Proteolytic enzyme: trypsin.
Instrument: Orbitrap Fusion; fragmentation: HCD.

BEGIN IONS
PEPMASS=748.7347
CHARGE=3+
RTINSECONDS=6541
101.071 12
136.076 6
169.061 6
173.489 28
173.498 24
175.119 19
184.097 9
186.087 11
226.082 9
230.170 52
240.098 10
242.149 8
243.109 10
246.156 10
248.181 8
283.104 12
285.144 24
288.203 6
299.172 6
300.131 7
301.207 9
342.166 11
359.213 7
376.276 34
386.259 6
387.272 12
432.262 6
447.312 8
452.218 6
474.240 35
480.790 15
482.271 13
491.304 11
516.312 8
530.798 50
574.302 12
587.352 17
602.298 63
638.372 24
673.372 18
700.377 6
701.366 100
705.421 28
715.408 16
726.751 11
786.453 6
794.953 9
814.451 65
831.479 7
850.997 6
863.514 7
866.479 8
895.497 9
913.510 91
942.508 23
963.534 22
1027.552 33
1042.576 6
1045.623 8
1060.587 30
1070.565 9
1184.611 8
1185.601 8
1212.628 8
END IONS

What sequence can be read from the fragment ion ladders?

Precursor: m/z 748.7347; charge: 3+; neutral mass: 2243.182 Da.

y series, read from the C-terminus, starting from water plus a proton (19.018):
y1 376.276: +357.258 = K(+229.16)
y2 491.304: +115.028 = D
y3 638.372: +147.068 = F
y? 866.479: +228.107 = a gap that fits D + L/I, or E + V, or M + P (order open)
y? 963.534: +97.055 = P
y? 1060.587: +97.053 = P
The gap from the last y ion to the whole peptide (MH+) is 1183.60, which corresponds to a gap that this step does not resolve

From a start of one proton (1.007), the b ions read from the N-terminal end:
b1 359.213: +358.206 = E with the terminal +229.16
b2 474.240: +115.027 = D
b3 602.298: +128.058 = Q
b4 701.366: +99.068 = V
b5 814.451: +113.085 = L/I
b6 942.508: +128.057 = Q
b7 1070.565: +128.057 = Q
b8 1184.611: +114.046 = N

These steps get as far as (+229.16)-EDQVLQQNPP<gap 228.107>FDK(+229.16), leaving the gaps open. Leu and Ile weigh the same, so both are written L.

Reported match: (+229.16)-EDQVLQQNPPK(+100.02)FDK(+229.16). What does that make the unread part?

The gap of 228.107 is K(+100.02), calculated 228.111.
The whole peptide comes to 2243.184 Da, against 2243.182 measured.

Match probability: 90%
Ion assignments: 376.276 -> y1 | 491.304 -> y2 | 246.156 -> y2 2+ | 638.372 -> y3 | 866.479 -> y4 | 963.534 -> y5 | 482.271 -> y5 2+ | 1060.587 -> y6 | 530.798 -> y6 2+ | 359.213 -> b1 | 474.240 -> b2 | 602.298 -> b3 | 701.366 -> b4 | 814.451 -> b5 | 942.508 -> b6 | 1070.565 -> b7 | 1184.611 -> b8 | 1042.576 -> y6-H2O | 574.302 -> a3 | 673.372 -> a4 | 786.453 -> a5 | 242.149 -> int. LQ | 243.109 -> int. QN | 101.071 -> imm(Q) | 230.170 -> cleaved tag